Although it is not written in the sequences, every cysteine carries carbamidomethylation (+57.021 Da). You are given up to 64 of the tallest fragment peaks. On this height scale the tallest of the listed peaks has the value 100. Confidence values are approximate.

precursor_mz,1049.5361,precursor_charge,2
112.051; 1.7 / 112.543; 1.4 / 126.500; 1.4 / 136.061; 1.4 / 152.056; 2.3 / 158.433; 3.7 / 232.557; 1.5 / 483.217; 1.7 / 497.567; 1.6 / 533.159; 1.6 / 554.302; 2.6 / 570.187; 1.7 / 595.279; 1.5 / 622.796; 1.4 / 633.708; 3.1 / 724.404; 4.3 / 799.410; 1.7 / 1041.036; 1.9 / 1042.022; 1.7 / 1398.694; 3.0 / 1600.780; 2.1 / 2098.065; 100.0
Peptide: AADNKSLGQFNLDGINPAPR, tentative
Precursor neutral mass: 2097.058 Da
What each peak is: 2098.065 [prec], 724.404 [y(7)], 1398.694 [y(13)], 554.302 [y(5)], 1041.036 [prec-17^2], 483.217 [b(5)-17]

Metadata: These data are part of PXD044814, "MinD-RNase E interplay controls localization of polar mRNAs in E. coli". The sample material stems from Escherichia coli. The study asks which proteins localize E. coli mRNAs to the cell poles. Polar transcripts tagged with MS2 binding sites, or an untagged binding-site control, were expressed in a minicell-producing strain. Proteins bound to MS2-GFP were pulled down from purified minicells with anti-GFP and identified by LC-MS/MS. The sample: strain: chi1488 (minicell-producing); material: minicells (cell poles); extract: anti-GFP pull-down of MS2-GFP-bound RNA, on-bead tryptic digest. Proteolytic enzyme: trypsin. The instrument used was Q Exactive Plus. Processing: isotope clusters collapsed and converted to charge 1; other peaks left as measured.